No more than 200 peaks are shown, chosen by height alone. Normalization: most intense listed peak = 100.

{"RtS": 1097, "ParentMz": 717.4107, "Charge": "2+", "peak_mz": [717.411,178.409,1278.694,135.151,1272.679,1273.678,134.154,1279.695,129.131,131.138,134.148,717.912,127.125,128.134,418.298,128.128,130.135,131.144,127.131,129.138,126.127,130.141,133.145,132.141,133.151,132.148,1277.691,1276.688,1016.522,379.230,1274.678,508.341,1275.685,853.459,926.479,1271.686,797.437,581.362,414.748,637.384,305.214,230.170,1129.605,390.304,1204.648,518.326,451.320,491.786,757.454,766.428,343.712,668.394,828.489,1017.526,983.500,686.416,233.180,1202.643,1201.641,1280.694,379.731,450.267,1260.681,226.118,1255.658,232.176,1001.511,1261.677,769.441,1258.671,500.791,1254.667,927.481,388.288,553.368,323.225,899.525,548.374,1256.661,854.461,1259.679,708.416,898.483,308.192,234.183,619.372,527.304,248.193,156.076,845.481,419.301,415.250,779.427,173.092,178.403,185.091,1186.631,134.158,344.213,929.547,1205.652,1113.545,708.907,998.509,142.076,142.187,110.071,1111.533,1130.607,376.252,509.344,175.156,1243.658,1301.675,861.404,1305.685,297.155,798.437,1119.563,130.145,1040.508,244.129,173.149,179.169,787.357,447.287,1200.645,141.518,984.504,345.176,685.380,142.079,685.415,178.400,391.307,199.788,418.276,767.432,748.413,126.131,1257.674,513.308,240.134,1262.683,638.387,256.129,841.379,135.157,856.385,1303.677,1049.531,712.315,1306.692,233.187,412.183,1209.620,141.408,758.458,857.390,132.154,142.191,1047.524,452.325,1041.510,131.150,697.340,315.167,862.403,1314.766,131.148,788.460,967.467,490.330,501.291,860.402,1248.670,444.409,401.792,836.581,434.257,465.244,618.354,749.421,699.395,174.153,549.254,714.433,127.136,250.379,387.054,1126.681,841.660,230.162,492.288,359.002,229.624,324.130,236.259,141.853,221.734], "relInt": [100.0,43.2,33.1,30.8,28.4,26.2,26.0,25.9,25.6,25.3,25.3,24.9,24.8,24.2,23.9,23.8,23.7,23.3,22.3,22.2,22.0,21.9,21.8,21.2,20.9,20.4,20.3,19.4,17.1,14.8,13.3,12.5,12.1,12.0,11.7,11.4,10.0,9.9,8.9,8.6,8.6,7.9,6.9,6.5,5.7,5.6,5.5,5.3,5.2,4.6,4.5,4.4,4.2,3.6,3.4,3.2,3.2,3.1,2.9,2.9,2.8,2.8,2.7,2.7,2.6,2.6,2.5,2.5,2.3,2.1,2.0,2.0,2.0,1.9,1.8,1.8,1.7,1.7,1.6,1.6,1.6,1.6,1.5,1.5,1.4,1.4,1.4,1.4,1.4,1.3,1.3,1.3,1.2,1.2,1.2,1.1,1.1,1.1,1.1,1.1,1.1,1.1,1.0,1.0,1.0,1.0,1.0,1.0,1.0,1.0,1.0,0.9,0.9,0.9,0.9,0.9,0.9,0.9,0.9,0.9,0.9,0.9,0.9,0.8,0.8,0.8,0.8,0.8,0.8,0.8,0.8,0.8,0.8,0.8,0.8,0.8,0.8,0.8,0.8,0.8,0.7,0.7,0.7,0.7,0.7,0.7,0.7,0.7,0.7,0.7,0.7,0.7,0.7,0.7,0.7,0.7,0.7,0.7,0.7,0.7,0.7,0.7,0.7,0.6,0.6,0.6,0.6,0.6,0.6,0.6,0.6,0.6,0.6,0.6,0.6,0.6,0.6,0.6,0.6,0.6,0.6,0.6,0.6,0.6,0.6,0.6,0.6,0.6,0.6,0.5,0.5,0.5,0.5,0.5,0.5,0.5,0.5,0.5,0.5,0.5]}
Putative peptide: [+304.2071]-LYSEEGK[+304.2071] (99%)
Modified residues: a TMTpro tag on the N-terminus and a TMTpro tag on K7 | Formula: C52[13C]14H106N10[15N]4O20 | Calculated mass: 1432.8059 Da | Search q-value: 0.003 | Neutral mass: 1432.807 Da | Residues whose order the peaks leave open: none
Fragment matches:
| m/z | ion |
|---|---|
| 126.127 | reporter |
| 126.131 | reporter |
| 127.125 | reporter |
| 127.131 | reporter |
| 127.136 | reporter |
| 128.128 | reporter |
| 128.134 | reporter |
| 129.131 | reporter |
| 129.138 | reporter |
| 130.135 | reporter |
| 130.141 | reporter |
| 130.145 | reporter |
| 131.138 | reporter |
| 131.144 | reporter |
| 131.148 | reporter |
| 131.150 | reporter |
| 132.141 | reporter |
| 132.148 | reporter |
| 132.154 | reporter |
| 133.145 | reporter |
| 133.151 | reporter |
| 134.148 | reporter |
| 134.154 | reporter |
| 134.158 | reporter |
| 135.151 | reporter |
| 135.157 | reporter |
| 305.214 | cleaved tag |
| 390.304 | a1 |
| 391.307 | a1 13C |
| 418.298 | b1 |
| 419.301 | b1 13C |
| 451.320 | y1 |
| 452.325 | y1 13C |
| 490.330 | y2-H2O |
| 508.341 | y2 |
| 509.344 | y2 13C |
| 553.368 | a2 |
| 581.362 | b2 |
| 619.372 | y3-H2O |
| 637.384 | y3 |
| 638.387 | y3 13C |
| 668.394 | b3 |
| 717.411 | precursor^2+ |
| 717.912 | precursor^2+ 13C |
| 748.413 | y4-H2O |
| 749.421 | y4-H2O 13C |
| 766.428 | y4 |
| 767.432 | y4 13C |
| 769.441 | a4 |
| 779.427 | b4-H2O |
| 797.437 | b4 |
| 798.437 | b4 13C |
| 853.459 | y5 |
| 854.461 | y5 13C |
| 898.483 | a5 |
| 926.479 | b5 |
| 927.481 | b5 13C |
| 983.500 | b6 |
| 984.504 | b6 13C |
| 998.509 | y6-H2O |
| 1016.522 | y6 |
| 1017.526 | y6 13C |

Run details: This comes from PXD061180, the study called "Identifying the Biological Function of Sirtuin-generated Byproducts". Sampled organism(s): Homo sapiens. The sample: strain: HCT116; material: cell lysate; extract: soluble fraction after 48-58 °C heat gradient; multiplexed treatments: water control, O-acetyl-ADP-ribose, ADP-ribose, nicotinamide, NAD, AMP (1 mM each). Peptides were generated by digestion with trypsin. Instrument: Orbitrap Fusion Lumos; fragmentation: HCD.